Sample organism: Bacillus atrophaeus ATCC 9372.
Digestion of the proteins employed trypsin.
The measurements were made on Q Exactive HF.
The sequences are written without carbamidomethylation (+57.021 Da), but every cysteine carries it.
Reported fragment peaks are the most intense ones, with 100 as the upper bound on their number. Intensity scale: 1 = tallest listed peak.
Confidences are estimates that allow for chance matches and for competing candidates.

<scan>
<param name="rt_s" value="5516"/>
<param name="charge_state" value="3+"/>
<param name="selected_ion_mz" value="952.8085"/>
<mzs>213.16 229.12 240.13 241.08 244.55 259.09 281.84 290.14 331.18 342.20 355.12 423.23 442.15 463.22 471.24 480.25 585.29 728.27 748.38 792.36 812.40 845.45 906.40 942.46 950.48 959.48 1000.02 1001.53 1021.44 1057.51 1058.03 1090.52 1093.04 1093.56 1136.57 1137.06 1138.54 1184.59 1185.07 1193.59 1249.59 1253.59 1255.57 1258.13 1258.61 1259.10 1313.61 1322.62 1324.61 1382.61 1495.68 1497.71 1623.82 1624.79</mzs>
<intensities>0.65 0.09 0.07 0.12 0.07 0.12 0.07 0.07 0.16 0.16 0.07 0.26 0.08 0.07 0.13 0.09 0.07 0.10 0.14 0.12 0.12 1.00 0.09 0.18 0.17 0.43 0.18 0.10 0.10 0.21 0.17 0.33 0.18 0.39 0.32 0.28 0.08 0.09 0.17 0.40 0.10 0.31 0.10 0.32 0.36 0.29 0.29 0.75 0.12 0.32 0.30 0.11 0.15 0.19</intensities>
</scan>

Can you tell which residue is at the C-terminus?
Arginine, symbol R.

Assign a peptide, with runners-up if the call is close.
LVEENSADVYLKLEYMNPGSSVKDR (0.99)

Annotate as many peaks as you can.
b(2) at 213.16, internal-VE at 229.12, internal-EE-H2O at 241.08, internal-EE at 259.09, y(2) at 290.14, b(3) at 342.20, y(8)++ at 423.23, b(4) at 471.24, y(9)++ at 480.25, b(5) at 585.29, y(7) at 748.38, y(14)++ at 812.40, y(8) at 845.45, y(9)-NH3 at 942.46, y(16)++ at 950.48, y(9) at 959.48, y(17)++ at 1000.02, y(10) at 1090.52, y(19)++ at 1093.04, y(20)++ at 1136.57, y(21)-H2O++ at 1184.59, y(21)-NH3++ at 1185.07, y(21)++ at 1193.59, y(22)-NH3++ at 1249.59, y(11) at 1253.59, y(22)++ at 1258.13, y(23)-H2O++ at 1313.61, y(23)++ at 1322.62, y(14) at 1623.82